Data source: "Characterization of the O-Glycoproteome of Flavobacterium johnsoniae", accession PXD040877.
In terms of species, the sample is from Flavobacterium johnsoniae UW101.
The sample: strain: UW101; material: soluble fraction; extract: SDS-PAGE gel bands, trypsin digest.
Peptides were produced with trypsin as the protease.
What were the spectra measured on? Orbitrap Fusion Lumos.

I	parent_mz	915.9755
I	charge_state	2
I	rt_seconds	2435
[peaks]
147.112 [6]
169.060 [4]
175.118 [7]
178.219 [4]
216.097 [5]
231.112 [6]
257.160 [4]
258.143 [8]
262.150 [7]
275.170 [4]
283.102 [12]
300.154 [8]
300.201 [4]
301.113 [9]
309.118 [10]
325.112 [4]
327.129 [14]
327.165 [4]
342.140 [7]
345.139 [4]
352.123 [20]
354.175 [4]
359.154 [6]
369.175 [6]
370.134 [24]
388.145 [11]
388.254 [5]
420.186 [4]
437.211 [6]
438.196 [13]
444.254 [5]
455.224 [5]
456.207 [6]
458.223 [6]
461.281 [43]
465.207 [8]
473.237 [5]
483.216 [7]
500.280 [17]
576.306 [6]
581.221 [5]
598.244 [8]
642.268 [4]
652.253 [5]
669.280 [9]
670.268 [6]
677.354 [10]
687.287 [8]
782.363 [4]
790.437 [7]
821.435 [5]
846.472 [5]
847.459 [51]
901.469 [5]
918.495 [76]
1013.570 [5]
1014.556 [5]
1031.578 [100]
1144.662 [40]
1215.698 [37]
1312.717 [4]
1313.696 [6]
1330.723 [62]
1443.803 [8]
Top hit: EGNSIDAIIAGLTDAKSR
Reliability: confident
Chemical formula: C76H131N23O29
Theoretical neutral mass: 1829.9483 Da
Precursor error: -6.5 ppm
Matched intensity: 73%
Cleavages seen: 14 of 17
Protein: Transketolase domain protein (Fjoh_0048, A5FNX7)
Species: Flavobacterium johnsoniae
Neutral mass: 1829.936 Da
Residues whose order the peaks leave open: E1-N3, A15-K16
Fragment ions: y10 = 1031.578, y9 = 918.495, y13 = 1330.723, y8 = 847.459, y4 = 461.281, y11 = 1144.662, y12 = 1215.698, b4-H2O = 370.134, b3-H2O = 283.102, b4 = 388.145, y6 = 677.354, b7-H2O = 669.280, b3 = 301.113, int(IDA) = 300.154, b6-H2O = 598.244, b7 = 687.287, y14 = 1443.803, b5-H2O = 483.216, y7 = 790.437, y1 = 175.118, y2 = 262.150, b7-NH3 = 670.268, y13-NH3 = 1313.696, y5 = 576.306, y9-NH3 = 901.469, y4-NH3 = 444.254, y10-NH3 = 1014.556, y10-H2O = 1013.570, b2-H2O = 169.060, y13-H2O = 1312.717, b8-H2O = 782.363